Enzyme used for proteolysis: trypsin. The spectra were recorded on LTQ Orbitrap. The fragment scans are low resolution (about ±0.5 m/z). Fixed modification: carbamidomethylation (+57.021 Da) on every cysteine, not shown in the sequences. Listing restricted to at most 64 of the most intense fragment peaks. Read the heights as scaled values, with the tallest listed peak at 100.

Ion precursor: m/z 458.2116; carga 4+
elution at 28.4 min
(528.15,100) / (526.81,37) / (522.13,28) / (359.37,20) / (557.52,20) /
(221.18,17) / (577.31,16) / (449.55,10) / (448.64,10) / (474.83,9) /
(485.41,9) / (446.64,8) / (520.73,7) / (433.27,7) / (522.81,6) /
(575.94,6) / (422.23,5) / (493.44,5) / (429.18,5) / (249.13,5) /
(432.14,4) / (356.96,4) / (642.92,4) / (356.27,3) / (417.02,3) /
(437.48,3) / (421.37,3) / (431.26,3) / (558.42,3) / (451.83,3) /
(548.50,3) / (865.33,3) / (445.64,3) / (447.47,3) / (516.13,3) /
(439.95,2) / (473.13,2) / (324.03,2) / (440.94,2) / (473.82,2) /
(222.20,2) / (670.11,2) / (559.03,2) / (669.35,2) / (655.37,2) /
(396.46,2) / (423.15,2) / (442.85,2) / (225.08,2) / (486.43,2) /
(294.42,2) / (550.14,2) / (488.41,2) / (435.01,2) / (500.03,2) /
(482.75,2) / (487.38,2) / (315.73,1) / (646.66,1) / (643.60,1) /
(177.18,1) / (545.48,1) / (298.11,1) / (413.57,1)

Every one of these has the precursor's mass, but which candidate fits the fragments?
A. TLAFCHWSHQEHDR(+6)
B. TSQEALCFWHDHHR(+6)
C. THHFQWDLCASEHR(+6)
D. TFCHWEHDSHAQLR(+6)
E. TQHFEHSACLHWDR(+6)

(D)
Series b and y, matched ions: 6 for A, 7 for B, 9 for C, 21 for D and 9 for E.

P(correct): 99%
Annotation: 221.18: a2, 249.13: b2, 359.37: y6^2+, 417.02: y7^2+, 422.23: y3, 423.15: y3 isotope, 446.64: b10^3+, 474.83: y11^3+, 485.41: y8^2+, 493.44: y4, 522.13: y12-H2O^3+, 528.15: y12^3+ or b4-H2O, 557.52: b8^2+, 577.31: y13^3+, 642.92: y10^2+